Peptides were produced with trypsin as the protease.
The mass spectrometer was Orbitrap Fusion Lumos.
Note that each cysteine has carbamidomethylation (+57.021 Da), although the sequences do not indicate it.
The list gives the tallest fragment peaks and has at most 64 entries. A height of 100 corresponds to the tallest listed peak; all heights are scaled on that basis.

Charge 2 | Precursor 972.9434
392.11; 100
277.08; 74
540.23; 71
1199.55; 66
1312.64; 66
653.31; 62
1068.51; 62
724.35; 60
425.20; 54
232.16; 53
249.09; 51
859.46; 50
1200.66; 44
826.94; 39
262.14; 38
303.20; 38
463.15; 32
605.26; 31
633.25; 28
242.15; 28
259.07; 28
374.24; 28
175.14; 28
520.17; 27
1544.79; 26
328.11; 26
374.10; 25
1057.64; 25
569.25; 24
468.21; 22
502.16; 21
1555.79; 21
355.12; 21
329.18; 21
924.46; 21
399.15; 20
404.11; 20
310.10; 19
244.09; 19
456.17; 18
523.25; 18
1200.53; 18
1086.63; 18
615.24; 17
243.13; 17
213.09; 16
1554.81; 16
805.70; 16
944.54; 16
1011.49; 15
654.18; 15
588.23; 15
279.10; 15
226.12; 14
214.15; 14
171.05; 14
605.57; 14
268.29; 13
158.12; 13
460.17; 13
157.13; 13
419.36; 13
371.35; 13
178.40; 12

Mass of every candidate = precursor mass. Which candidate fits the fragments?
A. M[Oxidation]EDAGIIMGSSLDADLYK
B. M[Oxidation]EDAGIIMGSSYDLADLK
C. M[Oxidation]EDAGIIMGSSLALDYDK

C
Looking at matched b and y ions, we get 11 for A, 10 for B and 15 for C.

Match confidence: 0.99
Fragment matches: 213.09 is b(2)-CH4SO; 242.15 is int. AGI; 244.09 is int. DAG; 249.09 is a(2); 259.07 is b(2)-H2O; 262.14 is y(2); 277.08 is b(2); 279.10 is int. DY; 328.11 is b(3)-CH4SO; 374.10 is b(3)-H2O; 392.11 is b(3); 399.15 is b(4)-CH4SO; 425.20 is y(3); 456.17 is b(5)-CH4SO; 463.15 is b(4); 502.16 is b(5)-H2O; 520.17 is b(5); 540.23 is y(4); 569.25 is b(6)-CH4SO; 605.26 is a(6); 615.24 is b(6)-H2O; 633.25 is b(6); 653.31 is y(5); 724.35 is y(6); 924.46 is y(8); 1011.49 is y(9); 1068.51 is y(10); 1199.55 is y(11); 1312.64 is y(12)